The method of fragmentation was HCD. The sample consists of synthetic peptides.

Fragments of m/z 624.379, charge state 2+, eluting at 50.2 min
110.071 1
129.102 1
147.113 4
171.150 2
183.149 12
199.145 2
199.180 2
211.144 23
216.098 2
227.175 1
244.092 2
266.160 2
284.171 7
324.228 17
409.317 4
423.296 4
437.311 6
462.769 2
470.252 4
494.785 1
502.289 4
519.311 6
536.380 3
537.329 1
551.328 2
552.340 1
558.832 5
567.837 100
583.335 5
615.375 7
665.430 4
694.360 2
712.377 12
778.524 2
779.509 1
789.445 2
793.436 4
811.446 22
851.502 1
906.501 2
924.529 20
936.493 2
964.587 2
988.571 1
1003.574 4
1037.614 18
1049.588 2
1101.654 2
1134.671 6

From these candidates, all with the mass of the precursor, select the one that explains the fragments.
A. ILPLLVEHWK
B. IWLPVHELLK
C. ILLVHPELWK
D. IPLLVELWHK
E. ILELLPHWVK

Best fit: D

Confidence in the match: almost certain
Peaks accounted for: {"147.113": "y1", "284.171": "y2", "470.252": "y3", "583.335": "y4", "712.377": "y5", "811.446": "y6", "924.529": "y7", "462.769": "y7++", "1037.614": "y8", "519.311": "y8++", "1134.671": "y9", "567.837": "y9++", "211.144": "b2", "324.228": "b3", "437.311": "b4", "536.380": "b5", "665.430": "b6", "964.587": "b8", "1101.654": "b9", "551.328": "b9++", "129.102": "y1-H2O", "266.160": "y2-H2O", "694.360": "y5-H2O", "793.436": "y6-H2O", "558.832": "y9-H2O++", "183.149": "a2", "409.317": "a4", "615.375": "precursor-H2O++", "199.180": "int(LL-CO)", "227.175": "int(LL)", "423.296": "int(PLLV)", "552.340": "int(PLLVE)", "110.071": "immonium H"}